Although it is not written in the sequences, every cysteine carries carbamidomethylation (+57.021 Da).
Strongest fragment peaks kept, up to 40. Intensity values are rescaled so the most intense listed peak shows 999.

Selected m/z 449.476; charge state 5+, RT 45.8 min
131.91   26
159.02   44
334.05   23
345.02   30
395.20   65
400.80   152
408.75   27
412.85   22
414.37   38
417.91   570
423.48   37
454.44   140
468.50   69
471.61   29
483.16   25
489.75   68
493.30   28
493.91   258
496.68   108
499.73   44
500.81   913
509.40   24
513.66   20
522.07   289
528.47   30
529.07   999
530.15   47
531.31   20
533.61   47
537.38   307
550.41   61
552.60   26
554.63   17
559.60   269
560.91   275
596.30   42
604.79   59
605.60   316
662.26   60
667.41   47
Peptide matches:
1) VRGPKKHLKRVAAPHHWLL: highly likely, 90%
Modifications: none
Elemental formula: C105H171N35O20
Calculated monoisotopic mass: 2242.3440 Da
Intensity explained: 8%
Fragment annotation: 159.02 is immonium W, 400.80 is y10³⁺, 559.60 is b15³⁺

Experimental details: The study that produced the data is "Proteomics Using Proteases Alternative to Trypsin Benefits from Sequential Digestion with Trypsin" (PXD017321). Organism(s): Schizosaccharomyces pombe OY26. The sample: strain: oy26; material: whole cell lysate; extract: in-gel digest with AspN. Digestion of the proteins employed Asp-N. The instrument in this experiment was LTQ Orbitrap Elite; ions were fragmented by CID. The fragment scans are low resolution (about ±0.5 m/z).